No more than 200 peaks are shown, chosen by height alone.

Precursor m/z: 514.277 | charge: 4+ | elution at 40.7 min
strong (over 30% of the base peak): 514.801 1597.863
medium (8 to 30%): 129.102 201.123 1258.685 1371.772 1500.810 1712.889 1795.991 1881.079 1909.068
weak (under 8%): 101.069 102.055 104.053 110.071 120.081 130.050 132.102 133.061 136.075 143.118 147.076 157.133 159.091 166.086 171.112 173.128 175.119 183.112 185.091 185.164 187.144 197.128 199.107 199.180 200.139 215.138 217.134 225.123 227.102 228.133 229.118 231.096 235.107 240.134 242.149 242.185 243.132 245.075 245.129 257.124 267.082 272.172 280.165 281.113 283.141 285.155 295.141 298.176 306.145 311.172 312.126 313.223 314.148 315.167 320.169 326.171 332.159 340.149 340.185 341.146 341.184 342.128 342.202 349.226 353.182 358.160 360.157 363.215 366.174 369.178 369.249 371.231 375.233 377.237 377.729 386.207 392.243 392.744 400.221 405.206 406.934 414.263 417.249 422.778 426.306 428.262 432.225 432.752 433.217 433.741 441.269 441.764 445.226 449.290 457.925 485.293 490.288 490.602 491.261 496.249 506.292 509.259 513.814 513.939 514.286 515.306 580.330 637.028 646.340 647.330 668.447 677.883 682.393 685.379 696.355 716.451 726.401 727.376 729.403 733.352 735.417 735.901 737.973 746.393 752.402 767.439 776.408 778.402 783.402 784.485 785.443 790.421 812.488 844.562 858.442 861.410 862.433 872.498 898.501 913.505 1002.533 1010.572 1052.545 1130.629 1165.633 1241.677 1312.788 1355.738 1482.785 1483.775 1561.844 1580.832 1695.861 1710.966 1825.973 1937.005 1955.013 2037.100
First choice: VEIDPEIQKIRTAEREQ, 99%
Modified residues: none; Bond coverage: 12 of 16; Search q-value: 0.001; From protein: Keratin, type II cytoskeletal 4 (Krt4, P07744); Taxon: Mus musculus; Observed mass: 2053.079 Da; Residues whose order the peaks leave open: T12-E16
Labelled peaks:
101.069	imm(Q)
102.055	imm(E)
130.050	y1-NH3
147.076	y1
199.107	internal PE-CO
201.123	a2
215.138	internal EI-CO
225.123	internal EI-H2O
227.102	internal PE
229.118	b2
242.149	internal IQ
242.185	internal KI
243.132	internal EI
326.171	internal IDP
340.149	internal EID-H2O
340.185	internal PEI
342.128	internal DPE
342.202	b3
358.160	internal EID
445.226	y7 2+
457.925	y11 3+
733.352	y6
778.402	b7-H2O
1002.533	y8
1130.629	y9
1258.685	y10
1371.772	y11
1500.810	y12
1580.832	y13-NH3
1597.863	y13
1695.861	y14-NH3
1712.889	y14
1825.973	y15
1937.005	y16-H2O
1955.013	y16

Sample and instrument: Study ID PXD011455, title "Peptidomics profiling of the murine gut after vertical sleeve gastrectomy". The sample originates from Mus musculus. Conditions of this sample: extract: 80% acetonitrile supernatant, HLB solid phase extraction, reduced and alkylated peptides. The analysis was done without digesting the sample with a protease. Acquired on Q Exactive.